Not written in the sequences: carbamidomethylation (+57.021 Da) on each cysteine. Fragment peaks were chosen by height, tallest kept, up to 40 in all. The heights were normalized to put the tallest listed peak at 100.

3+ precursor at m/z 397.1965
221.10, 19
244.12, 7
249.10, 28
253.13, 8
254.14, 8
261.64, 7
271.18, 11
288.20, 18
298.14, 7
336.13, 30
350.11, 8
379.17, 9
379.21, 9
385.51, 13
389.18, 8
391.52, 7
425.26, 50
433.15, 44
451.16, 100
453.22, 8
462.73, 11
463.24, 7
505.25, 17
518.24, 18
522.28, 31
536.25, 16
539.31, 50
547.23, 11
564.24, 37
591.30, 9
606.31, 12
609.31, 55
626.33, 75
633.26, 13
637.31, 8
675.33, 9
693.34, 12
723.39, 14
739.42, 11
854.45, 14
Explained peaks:
mz,ion
288.20,y2+
425.26,y3+
539.31,y4+
626.33,y5+
739.42,y6+
854.45,y7+
249.10,b2+
336.13,b3+
451.16,b4+
564.24,b5+
271.18,y2-NH3+
522.28,y4-NH3+
261.64,y4-NH3++
609.31,y5-NH3+
462.73,y8-NH3++
433.15,b4-H2O+
633.26,b6-H2O+
221.10,a2+
536.25,a5+
391.52,prec-NH3+++
Call: [-18.0106]-EHSDLSNHLR (70%)

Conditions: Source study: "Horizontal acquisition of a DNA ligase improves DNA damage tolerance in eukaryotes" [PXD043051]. The sample is from Adineta vaga. Sample conditions: material: whole animal soluble protein extract. Enzyme used for proteolysis: trypsin. Instrument for these spectra: timsTOF Pro.